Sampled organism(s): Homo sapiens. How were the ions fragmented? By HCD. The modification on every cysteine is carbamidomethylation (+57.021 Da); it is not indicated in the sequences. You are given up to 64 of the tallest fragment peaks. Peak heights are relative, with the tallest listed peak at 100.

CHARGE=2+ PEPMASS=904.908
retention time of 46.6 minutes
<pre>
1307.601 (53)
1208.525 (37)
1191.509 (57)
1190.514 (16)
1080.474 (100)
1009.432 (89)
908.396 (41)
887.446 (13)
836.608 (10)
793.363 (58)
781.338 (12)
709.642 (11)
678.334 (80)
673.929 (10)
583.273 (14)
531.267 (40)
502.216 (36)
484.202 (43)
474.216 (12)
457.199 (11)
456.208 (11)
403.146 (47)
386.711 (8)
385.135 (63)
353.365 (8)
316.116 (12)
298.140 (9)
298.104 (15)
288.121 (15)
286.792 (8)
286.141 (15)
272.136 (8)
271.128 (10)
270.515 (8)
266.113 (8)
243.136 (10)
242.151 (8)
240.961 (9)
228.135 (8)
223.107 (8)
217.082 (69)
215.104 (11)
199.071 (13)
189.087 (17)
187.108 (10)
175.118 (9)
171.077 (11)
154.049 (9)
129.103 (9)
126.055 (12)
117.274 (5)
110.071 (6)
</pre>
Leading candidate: SEADVVQATDDFNQNR (0.99)
Modified residues: none | Elemental formula: C73H113N23O31 | Calculated monoisotopic mass: 1807.7973 Da | Matched intensity: 81% | Cleavages seen: 12 of 15 | From protein: Interleukin-1 receptor-associated kinase-like 2 (IRAK2, O43187) | Protein positions: 199-214 | Protein's organism: Homo sapiens | Precursor neutral mass: 1807.801 Da | Residues the ladder does not order: S1-E2, N13-N15
Annotation:
ion	m/z
y1	175.118
internal-DV-CO	187.108
a2	189.087
b2-H2O	199.071
internal-DV	215.104
b2	217.082
internal-VQ	228.135
y2-NH3	272.136
internal-ADV	286.141
b3	288.121
internal-EAD-H2O	298.104
internal-EAD	316.116
b4-H2O	385.135
b4	403.146
b5-H2O	484.202
b5	502.216
y4	531.267
b6-H2O	583.273
y5	678.334
y6	793.363
y7	908.396
y8	1009.432
y9	1080.474
y10-H2O	1190.514
y10-NH3	1191.509
y10	1208.525
y11	1307.601